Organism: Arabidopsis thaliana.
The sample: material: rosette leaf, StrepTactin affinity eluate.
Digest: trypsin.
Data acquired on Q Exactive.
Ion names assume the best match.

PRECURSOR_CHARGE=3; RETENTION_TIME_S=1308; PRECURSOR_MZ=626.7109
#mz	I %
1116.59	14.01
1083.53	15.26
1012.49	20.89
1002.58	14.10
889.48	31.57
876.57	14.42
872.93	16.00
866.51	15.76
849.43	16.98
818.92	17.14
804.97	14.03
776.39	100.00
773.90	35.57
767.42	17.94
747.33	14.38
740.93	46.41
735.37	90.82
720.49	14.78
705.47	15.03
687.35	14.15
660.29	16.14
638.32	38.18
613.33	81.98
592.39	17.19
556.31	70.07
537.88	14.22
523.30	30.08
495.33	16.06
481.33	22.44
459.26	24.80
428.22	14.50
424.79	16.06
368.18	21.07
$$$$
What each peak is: 459.26 is y5, 556.31 is y6 +P, 613.33 is y7 +G, 776.39 is y8 +Y, 889.48 is y9 +L, 1002.58 is y10 +L, 740.93 is y15^2, 804.97 is y16^2 +K, 495.33 is b5, 592.39 is b6 +P, 720.49 is b7 +K, 876.57 is b9 +GV, 866.51 is b18^2
Assignment: VGIKPPKGVLLYGPPGTGK
Confidence: confident
Other possibilities: nothing close
Mods: none | Elemental formula: C89H148N22O22 | Calculated monoisotopic mass: 1877.1139 Da | Bond coverage: 12 of 18 | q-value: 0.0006 | Measured neutral mass: 1877.111 Da